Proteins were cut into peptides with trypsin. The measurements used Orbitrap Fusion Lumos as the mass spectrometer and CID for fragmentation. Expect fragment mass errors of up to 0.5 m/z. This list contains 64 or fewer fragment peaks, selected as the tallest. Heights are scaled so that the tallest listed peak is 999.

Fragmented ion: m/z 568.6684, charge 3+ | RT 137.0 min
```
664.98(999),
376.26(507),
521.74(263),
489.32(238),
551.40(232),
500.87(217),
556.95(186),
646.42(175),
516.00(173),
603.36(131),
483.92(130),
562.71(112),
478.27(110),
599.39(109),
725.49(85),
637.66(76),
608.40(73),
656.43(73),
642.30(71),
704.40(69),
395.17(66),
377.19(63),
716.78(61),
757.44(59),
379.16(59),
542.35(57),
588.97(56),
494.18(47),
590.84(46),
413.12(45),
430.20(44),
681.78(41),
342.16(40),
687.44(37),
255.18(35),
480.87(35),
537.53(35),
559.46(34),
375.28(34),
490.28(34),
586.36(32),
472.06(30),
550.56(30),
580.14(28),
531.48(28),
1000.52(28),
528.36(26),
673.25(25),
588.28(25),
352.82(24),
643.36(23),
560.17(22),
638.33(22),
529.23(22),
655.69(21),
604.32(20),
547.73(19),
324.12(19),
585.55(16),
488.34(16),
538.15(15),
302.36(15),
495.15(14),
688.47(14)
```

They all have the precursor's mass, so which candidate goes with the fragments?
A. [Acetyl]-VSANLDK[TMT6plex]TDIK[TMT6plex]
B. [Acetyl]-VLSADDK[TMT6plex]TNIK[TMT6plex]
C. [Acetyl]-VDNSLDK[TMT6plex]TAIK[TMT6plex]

It's B: [Acetyl]-VLSADDK[TMT6plex]TNIK[TMT6plex]. Matched b and y ions per candidate: 11 for A, 21 for B and 5 for C.

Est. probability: 0.99
Assignments: y1 at 376.26; y2 at 489.32; y3 at 603.36; y4 at 704.40; y5^2 at 531.48; y6^2 at 588.97; y7^2 at 646.42; y9^2 at 725.49; y9^3 at 483.92; y10^3 at 521.74; b2 at 255.18; b3 at 342.16; b4 at 413.12; b5 at 528.36; b7 at 1000.52; b7^2 at 500.87; b8^2 at 551.40; b9^2 at 608.40; b10^2 at 664.98; y3-17 at 586.36; y4-17 at 687.44; b4-18 at 395.17; b9-18^2 at 599.39; parent-18^3 at 562.71; y1 M+1 at 377.19; y2 M+1 at 490.28; y3 M+1 at 604.32; y4-17 M+1 at 688.47